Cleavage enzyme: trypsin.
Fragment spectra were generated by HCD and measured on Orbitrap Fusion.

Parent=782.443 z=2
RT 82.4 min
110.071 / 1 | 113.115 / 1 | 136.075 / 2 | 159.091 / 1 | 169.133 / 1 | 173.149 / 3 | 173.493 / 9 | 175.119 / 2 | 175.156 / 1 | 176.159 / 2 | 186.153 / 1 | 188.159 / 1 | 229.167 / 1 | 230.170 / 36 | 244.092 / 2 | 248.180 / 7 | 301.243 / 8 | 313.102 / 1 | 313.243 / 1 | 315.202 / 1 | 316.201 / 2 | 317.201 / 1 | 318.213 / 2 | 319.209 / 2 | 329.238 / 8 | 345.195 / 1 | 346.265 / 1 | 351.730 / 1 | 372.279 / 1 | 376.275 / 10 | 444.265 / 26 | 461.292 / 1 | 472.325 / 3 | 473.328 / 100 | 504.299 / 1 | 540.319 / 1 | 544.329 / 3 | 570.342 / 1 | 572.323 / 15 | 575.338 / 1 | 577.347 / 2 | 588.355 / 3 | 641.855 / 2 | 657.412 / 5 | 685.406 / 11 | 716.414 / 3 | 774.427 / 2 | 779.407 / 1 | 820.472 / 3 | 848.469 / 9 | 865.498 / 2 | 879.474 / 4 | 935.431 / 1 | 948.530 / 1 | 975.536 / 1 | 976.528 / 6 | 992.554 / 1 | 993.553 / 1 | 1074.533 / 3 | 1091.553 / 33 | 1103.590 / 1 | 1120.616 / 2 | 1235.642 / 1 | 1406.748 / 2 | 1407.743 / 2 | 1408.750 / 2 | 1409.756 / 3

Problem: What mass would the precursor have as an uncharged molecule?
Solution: 1562.871 Da, obtained as 2 × (m/z − 1.00728).

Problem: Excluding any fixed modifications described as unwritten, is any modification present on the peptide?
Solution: Yes. To be listed: a TMT 6/10/11-plex tag on the N-terminus and a TMT 6/10/11-plex tag on K9.

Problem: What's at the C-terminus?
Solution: The residue is lysine (K).

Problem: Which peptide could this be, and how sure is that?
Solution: (+229.16)-VDQLYQDPK(+229.16) - confident

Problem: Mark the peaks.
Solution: imm Y 136.075, cleaved tag 230.170, DQ internal 244.092, a1 301.243, b1 329.238, y1 376.275, b2 444.265, y2 473.328, a3 544.329, y3-H2O 570.342, b3 572.323, y3 588.355, a4 657.412, b4 685.406, y4 716.414, a5 820.472, b5 848.469, y5 879.474, a6 948.530, y6-NH3 975.536, b6 976.528, y6 992.554, b7-NH3 1074.533, b7 1091.553, y7-NH3 1103.590, y7 1120.616, y8 1235.642

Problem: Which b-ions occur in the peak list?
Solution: b1, b2, b3, b4, b5, b6 and b7.

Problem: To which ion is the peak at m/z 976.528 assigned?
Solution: m/z 976.528 corresponds to b6, i.e. the first 6 residues (VDQLYQ), charge 1+.